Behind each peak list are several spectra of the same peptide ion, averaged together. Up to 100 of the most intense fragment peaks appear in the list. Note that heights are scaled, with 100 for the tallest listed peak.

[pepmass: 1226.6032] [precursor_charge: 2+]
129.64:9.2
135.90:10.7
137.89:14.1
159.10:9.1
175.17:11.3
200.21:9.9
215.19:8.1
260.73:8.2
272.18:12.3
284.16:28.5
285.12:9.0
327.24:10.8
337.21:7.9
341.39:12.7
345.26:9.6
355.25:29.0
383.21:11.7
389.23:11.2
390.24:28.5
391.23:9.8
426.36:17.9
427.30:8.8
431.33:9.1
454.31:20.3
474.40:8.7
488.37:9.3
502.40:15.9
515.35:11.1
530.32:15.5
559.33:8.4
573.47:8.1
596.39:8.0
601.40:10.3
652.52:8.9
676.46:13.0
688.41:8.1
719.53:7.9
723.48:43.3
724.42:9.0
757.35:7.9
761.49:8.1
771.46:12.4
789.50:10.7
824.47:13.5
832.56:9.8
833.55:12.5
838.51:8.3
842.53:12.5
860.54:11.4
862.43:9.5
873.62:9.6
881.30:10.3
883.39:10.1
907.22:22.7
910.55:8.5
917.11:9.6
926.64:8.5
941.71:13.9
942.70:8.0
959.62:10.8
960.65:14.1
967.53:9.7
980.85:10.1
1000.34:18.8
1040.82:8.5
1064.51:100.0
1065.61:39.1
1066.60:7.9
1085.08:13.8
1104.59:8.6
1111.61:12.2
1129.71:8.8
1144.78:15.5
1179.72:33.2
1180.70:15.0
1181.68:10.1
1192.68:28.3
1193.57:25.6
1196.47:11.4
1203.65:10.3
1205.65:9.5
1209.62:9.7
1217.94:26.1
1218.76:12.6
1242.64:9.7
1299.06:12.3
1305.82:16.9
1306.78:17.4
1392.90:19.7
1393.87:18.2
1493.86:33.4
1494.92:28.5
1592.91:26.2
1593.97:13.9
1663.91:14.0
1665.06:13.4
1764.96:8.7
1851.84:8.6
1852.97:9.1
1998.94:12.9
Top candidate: APDAVFSTAVTSLKPEDAFDTNR
P(correct): 99%
Modifications: none; Formula: C107H166N28O38; Bonds covered: 18 of 22; From protein: 3-deoxy-manno-octulosonate cytidylyltransferase (KDSB, Q9M4G3); Order not shown by the fragments: A1-D3, F19-D20, T21-N22
Interpreted peaks: 175.17 -> y1; 284.16 -> b3; 327.24 -> a4; 337.21 -> b4-H2O; 355.25 -> b4; 390.24 -> y3; 391.23 -> y3 M+1; 426.36 -> a5; 454.31 -> b5; 488.37 -> y4-NH3; 573.47 -> a6; 601.40 -> b6; 652.52 -> y5; 688.41 -> b7; 723.48 -> y6; 724.42 -> y6 M+1; 761.49 -> a8; 771.46 -> b8-H2O; 789.50 -> b8; 832.56 -> a9 or y15^2; 838.51 -> y7; 842.53 -> b9-H2O; 860.54 -> b9; 926.64 -> y17^2; 959.62 -> b10; 967.53 -> y8; 1000.34 -> y18^2; 1064.51 -> y9; 1065.61 -> y9 M+1; 1129.71 -> b12-H2O; 1192.68 -> y10; 1193.57 -> y10 M+1; 1217.94 -> prec-H2O^2; 1242.64 -> b13-H2O; 1305.82 -> y11; 1306.78 -> y11 M+1; 1392.90 -> y12; 1393.87 -> y12 M+1; 1493.86 -> y13; 1494.92 -> y13 M+1; 1592.91 -> y14; 1593.97 -> y14 M+1; 1663.91 -> y15; 1665.06 -> y15 M+1; 1764.96 -> y16; 1998.94 -> y18

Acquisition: Source species: Zea mays. Ions fragmented via HCD. Fragment m/z values are accurate only to about 0.5.